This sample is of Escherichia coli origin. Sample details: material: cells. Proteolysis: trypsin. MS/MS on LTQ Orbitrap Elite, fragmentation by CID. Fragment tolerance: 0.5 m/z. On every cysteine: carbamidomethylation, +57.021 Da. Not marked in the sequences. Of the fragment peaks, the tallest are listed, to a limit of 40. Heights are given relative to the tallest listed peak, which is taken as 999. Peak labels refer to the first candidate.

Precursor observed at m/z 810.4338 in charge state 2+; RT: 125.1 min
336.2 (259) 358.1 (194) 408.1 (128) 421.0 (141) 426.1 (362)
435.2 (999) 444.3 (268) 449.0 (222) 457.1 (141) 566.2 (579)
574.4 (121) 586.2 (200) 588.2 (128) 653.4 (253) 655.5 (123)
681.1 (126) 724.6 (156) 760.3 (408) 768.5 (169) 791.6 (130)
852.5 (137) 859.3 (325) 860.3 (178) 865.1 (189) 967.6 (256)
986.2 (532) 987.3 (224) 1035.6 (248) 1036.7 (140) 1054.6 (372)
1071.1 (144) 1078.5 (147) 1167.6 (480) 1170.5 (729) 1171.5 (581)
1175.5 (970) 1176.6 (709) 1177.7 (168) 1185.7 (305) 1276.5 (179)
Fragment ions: 435.2 y(3), 566.2 y(4), 653.4 y(5), 724.6 y(6), 852.5 y(7), 1078.5 y(9), 655.5 b(6), 768.5 b(7), 967.6 b(9), 1054.6 b(10), 1185.7 b(11), 1167.6 b(11)-H2O
Match: VLEEALLQASMPYR (99%)
Elemental formula: C72H118N18O22S; Explained intensity: 33%; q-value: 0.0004; Protein match: DNA helicase II (uvrD, P03018); Precursor neutral mass: 1618.853 Da